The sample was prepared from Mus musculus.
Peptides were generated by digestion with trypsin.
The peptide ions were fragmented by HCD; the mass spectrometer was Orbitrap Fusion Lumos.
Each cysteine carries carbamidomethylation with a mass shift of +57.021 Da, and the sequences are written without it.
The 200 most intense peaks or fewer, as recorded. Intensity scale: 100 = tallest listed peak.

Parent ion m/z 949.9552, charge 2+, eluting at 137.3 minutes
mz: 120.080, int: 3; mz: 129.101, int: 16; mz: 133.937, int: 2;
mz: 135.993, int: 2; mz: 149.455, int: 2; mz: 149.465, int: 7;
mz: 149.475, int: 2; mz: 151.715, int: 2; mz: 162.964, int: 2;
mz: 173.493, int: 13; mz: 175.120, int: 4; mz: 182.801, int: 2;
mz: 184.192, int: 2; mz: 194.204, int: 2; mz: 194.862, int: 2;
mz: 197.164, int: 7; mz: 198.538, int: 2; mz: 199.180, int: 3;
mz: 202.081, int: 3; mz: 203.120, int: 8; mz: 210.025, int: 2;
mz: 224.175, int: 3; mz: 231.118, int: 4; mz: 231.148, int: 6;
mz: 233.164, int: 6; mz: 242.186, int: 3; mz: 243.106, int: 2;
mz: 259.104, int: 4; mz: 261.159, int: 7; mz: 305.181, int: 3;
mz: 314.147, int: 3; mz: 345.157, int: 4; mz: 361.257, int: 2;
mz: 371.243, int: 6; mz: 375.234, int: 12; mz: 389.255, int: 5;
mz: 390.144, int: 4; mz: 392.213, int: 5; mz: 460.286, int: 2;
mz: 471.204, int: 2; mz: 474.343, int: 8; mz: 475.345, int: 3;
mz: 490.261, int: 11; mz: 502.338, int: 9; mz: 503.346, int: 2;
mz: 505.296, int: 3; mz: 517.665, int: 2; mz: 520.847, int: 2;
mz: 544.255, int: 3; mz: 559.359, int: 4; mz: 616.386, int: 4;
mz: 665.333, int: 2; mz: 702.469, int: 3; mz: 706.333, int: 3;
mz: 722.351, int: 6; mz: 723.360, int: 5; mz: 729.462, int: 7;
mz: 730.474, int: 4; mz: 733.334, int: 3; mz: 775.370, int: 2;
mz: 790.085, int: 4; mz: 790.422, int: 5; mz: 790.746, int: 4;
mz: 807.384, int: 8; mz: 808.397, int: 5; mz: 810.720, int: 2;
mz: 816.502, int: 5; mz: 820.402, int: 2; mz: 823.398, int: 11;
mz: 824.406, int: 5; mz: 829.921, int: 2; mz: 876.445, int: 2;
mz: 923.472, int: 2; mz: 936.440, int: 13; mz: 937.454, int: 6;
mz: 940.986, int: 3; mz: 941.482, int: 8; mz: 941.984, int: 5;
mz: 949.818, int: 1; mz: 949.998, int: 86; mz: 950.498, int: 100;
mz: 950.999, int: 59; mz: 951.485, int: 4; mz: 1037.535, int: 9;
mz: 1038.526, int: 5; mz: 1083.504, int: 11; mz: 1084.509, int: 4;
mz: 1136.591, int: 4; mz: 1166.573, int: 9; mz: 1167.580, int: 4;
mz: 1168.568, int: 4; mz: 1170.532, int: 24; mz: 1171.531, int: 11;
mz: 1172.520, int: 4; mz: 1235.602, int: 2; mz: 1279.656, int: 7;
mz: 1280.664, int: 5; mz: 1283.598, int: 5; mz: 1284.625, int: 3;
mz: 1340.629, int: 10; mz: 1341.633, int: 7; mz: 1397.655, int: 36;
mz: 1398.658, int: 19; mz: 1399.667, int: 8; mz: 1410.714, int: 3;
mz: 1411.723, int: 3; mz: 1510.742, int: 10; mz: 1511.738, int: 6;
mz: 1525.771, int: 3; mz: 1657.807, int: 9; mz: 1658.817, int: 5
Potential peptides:
1. MVNSGMLETITGCISTGK [very strong, 99%]
PTMs: only the fixed ones | Elemental formula: C77H135N21O28S3 | Calculated monoisotopic mass: 1897.8948 Da | Matched intensity: 14% | Bonds covered: 12 of 17 | From protein: Serine/threonine-protein kinase RIO3 (Riok3, Q9DBU3) | Organism: Mus musculus
Marked peaks:
305.18: y3
392.21: y4
505.30: y5
665.33: y6
722.35: y7
823.40: y8
1037.54: y10
1166.57: y11
1279.66: y12
1410.71: y13
231.12: b2
345.16: b3
733.33: b7
129.10: y1-H2O
471.20: b5-H2O
203.12: a2
723.36: y7 isotope
824.41: y8 isotope
1167.58: y11 isotope
1280.66: y12 isotope
1411.72: y13 isotope
Apparently also in the isolation window: KLFIGGLSFETTDDSLR, charge 2, m/z 950.00; its peaks: y1 175.12, b2 242.19, y3 375.23, b3 389.26, y4 490.26, b4 502.34, b5 559.36, b6 616.39, y6 706.33, b7 729.46, y7 807.38, b8 816.50, y10 1170.53, y12 1340.63, y13 1397.66, y14 1510.74, y15 1657.81